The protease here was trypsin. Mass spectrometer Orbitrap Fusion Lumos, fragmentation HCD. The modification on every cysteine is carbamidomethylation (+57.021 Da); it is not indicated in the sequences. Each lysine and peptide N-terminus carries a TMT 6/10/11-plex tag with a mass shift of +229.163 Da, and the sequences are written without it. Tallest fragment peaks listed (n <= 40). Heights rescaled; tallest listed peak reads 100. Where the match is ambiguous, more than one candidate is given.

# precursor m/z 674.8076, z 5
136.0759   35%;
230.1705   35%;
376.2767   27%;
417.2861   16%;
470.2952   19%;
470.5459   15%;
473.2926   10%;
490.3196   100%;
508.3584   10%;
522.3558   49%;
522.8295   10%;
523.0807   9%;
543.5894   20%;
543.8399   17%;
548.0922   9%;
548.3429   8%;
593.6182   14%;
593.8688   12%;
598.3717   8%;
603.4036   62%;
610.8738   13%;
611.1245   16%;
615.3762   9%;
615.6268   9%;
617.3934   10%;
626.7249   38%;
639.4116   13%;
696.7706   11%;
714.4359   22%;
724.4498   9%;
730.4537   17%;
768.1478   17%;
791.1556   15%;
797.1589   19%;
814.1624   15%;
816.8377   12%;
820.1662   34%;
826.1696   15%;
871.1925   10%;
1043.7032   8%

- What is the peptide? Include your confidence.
  VFKPLPHENKPLTLSSYQINK
Reliability: almost certain, 99%

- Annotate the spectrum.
  376.2767 [y1]; 490.3196 [y2]; 603.4036 [y3]; 417.2861 [b3++]; 1043.7032 [b5]; 522.3558 [b5++]; 639.4116 [b7++]; 626.7249 [b10+++]; 696.7706 [b12+++]; 730.4537 [b13+++]; 768.1478 [b14+++]; 797.1589 [b15+++]; 826.1696 [b16+++]; 473.2926 [y2-NH3]; 714.4359 [y4-NH3]; 136.0759 [Y immonium]; 230.1705 [tag ion]

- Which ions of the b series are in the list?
  b3, b5, b7, b10, b12, b13, b14, b15 and b16.

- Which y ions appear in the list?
  y1, y2 and y3.

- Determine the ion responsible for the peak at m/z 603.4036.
  m/z: 603.4036 | Ion: y3 | Description: the last 3 residues (INK), charge 1+